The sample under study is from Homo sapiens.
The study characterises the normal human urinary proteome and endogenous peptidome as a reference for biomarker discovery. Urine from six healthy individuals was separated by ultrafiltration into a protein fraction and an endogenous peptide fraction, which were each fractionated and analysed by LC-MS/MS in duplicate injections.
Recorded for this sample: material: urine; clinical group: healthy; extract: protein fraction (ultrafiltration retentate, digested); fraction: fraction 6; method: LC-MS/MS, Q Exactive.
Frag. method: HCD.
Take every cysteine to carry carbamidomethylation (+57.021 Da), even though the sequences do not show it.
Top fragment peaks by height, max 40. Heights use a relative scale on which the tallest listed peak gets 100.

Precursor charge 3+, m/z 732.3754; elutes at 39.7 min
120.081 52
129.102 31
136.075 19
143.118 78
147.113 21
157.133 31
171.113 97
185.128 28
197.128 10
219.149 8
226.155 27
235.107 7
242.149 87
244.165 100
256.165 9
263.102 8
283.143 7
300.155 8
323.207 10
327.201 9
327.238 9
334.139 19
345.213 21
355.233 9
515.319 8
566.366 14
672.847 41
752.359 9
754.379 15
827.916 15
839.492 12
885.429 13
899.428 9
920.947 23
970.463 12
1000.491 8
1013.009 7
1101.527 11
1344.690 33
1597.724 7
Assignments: 120.08 imm F, 129.10 y1-H2O, 136.08 imm Y, 143.12 a2, 147.11 y1, 157.13 internal-AL-CO, 171.11 b2, 185.13 internal-AL, 226.16 y2-H2O, 235.11 internal-DF-CO, 242.15 b3, 244.17 y2, 256.17 internal-ALA, 263.10 internal-DF, 300.16 internal-LAD, 327.20 y3-H2O, 327.24 a4, 334.14 internal-ADF, 345.21 y3, 355.23 b4, 515.32 y5, 672.85 y13++, 754.38 y14++, 827.92 y15++, 885.43 y16++, 920.95 y17++, 1013.01 y19++, 1344.69 y13
What it could be:
- AVALADFYPFGAERGDAVTPK, almost certain, 99%
Modified residues: none
Formula: C101H151N25O30
Theoretical neutral mass: 2194.1059 Da
Precursor mass error: -0.7 ppm
Protein match: Sushi, nidogen and EGF-like domain-containing protein 1 (SNED1, Q8TER0)
Species: Homo sapiens
Observed mass: 2194.104 Da
Stretches of unproven order: A1-V2, P9-D16, A17-V18